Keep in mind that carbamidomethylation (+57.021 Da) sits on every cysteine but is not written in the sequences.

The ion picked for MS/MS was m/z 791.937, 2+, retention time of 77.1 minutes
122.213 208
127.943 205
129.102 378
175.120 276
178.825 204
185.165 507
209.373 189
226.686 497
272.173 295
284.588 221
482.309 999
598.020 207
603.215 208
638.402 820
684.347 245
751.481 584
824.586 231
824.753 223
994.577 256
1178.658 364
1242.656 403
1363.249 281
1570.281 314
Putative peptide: VIQTM[Oxidation]NEIGVPLPR (0.99)
Chemical formula: C69H119N19O21S
Theoretical neutral mass: 1581.8549 Da
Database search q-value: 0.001
Protein match: Nuclear pore complex protein Nup155 (NUP155, O75694)
Taxon: Homo sapiens
Peptide ends: one end was not made by the enzyme
Order not fixed by the main ion series: V1-Q3, T4-M5, N6-E7, G9-V10, P11-L12
Fragment annotation: 175.12 y1; 272.17 y2; 482.31 y4; 638.40 y6; 751.48 y7; 994.58 y9; 1242.66 y11; 1178.66 y11-64; 185.17 a2

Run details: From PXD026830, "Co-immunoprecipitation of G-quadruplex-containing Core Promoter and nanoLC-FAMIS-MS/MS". The biological material was derived from Homo sapiens. Peptides were generated by digestion with trypsin. Instrument: Orbitrap Exploris 480; fragmentation: HCD.